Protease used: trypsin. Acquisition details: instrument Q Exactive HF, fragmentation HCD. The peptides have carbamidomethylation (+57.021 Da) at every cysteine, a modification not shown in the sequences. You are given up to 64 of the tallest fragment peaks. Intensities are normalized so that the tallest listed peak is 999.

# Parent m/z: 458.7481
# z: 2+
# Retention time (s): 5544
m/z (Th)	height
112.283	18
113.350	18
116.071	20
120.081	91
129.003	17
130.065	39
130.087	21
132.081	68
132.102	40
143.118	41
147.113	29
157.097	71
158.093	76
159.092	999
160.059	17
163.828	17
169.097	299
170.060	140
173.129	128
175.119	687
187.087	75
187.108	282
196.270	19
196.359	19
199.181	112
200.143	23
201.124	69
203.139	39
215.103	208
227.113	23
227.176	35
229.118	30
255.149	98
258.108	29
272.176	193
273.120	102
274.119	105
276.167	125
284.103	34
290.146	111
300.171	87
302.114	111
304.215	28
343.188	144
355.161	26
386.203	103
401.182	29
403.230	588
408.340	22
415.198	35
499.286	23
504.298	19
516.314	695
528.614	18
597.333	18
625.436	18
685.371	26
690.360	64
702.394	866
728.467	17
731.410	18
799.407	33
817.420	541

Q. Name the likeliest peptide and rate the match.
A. VDWLDRL [98%]

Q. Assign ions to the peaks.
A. 132.102: y1 +L; 403.230: y3 +DR; 516.314: y4 +L; 702.394: y5 +W; 817.420: y6 +D; 215.103: b2 +VD; 401.182: b3 +W; 386.203: y3-NH3; 499.286: y4-NH3; 685.371: y5-NH3; 343.188: y5-NH3++; 799.407: y6-H2O; 187.108: a2; 201.124: int. LD-CO; 229.118: int. LD; 272.176: int. WL-CO; 274.119: int. DW-CO; 300.171: int. WL; 302.114: int. DW; 415.198: int. DWL; 159.092: imm(W)

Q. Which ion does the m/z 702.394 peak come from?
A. m/z 702.394 = y5; the last 5 residues (WLDRL), charge 1+.

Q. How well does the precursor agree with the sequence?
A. Referenced to the computed m/z of 458.7480, the error is +0.3 ppm.

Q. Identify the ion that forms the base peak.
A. The peak at m/z 159.092 belongs to imm(W), i.e. the immonium ion of tryptophan.